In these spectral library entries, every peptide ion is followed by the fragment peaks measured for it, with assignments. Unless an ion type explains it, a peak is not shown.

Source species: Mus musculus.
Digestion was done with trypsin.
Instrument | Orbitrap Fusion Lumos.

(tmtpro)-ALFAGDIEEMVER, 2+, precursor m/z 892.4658
120.080 36 imm F
158.092 8 y1-NH3
175.118 62 y1
305.213 38 intact tag
348.256 19 a1
372.175 9 int IEE
376.251 65 b1
391.160 9 int FAGD
461.340 9 a2
489.334 27 b2
534.269 30 y4
636.403 24 b3
663.310 33 y5
707.440 9 b4
879.488 43 b6
905.437 100 y7
992.573 8 b7
1077.487 14 y9
1148.523 16 y10
1295.590 22 y11
1408.670 12 y12
Confidence: very high